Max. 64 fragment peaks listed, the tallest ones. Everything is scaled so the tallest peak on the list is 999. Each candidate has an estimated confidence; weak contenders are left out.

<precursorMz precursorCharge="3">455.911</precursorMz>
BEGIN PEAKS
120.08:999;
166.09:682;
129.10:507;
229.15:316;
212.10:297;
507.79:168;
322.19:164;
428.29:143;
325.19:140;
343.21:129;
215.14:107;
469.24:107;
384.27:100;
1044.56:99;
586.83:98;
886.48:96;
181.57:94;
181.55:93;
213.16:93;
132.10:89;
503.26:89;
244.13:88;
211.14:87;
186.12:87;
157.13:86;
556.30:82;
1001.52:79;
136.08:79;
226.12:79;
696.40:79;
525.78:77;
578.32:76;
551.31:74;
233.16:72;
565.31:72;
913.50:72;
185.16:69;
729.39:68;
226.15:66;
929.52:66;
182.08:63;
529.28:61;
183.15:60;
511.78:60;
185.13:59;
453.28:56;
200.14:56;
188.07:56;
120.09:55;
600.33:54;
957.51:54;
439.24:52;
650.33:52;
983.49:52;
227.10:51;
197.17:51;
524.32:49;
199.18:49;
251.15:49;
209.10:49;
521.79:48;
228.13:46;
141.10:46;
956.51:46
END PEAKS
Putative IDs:
  KDMLLERGVSAF	90%
Molecular formula: C60H100N16O18S
Monoisotopic mass: 1364.7122 Da
Protein: Transcription elongation regulator 1 (TCERG1, O14776)
Position in protein: 667-678
Taxon: Homo sapiens
Observed mass: 1364.711 Da
Ion assignments:
- Imm-F, 120.08
- y1, 166.09
- b2-H2O, 226.12
- b2-NH3, 227.10
- b2, 244.13
- b9 2+, 521.79
- b10-H2O 2+, 556.30
- b10 2+, 565.31
- b7, 886.48
Apparently also in the isolation window: LGKTEAEIAHIAL (3+, m/z 455.93): y1 132.10, y4 453.28, y5 524.32, b6 600.33, b9 913.50

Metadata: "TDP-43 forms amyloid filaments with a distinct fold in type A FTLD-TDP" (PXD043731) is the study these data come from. Species of origin: Homo sapiens. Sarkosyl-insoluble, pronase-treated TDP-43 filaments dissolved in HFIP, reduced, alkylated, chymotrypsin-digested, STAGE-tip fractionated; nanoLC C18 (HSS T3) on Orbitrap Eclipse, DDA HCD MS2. Digest: chymotrypsin. Measured on Orbitrap Eclipse (HCD).